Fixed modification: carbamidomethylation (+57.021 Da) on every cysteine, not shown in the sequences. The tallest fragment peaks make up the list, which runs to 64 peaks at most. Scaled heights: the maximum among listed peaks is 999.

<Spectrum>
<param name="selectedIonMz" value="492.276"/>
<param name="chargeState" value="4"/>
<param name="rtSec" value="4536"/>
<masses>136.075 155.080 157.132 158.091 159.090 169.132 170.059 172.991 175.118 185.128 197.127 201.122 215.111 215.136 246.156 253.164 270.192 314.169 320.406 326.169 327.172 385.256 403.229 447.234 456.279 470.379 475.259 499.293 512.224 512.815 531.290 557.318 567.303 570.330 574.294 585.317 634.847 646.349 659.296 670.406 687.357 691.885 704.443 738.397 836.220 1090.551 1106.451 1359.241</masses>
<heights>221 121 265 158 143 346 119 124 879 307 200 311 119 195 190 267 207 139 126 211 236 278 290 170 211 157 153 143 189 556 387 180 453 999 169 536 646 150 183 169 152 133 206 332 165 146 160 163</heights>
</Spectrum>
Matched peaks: y9++ = 570.330; y1 = 175.118; y10++ = 634.847; y8++ = 512.815; b5 = 585.317; b5-H2O = 567.303; internal SL = 201.122; y3 = 385.256; b2-NH3 = 253.164; y7++ = 456.279; b2 = 270.192; a5 = 557.318; y5 = 670.406; y1-NH3 = 158.091
Assignment: IRPMSLEDLLQREPIR (almost certain)
Modifications: none
Theoretical neutral mass: 1965.0830 Da
Share of listed intensity explained: 47%
Backbone bonds with an ion: 9 of 15
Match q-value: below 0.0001
From protein: Putative polysaccharide biosynthesis protein EpsC (epsC, A0A0K2GFY8)
Residues: 272-287

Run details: The sample was sourced from Nitrospira moscoviensis. Experimental condition: run type: fraction series; strain: M-1; genome: NZ_CP011801.1; material: cells; medium: NOB mineral salts medium with nitrite; setting: membrane bioreactor, steady state; extract: soluble protein fraction, high pH reversed-phase fractionated; fraction: high pH fraction 6. Cleavage enzyme: trypsin. Mass spectrometer used: Q Exactive.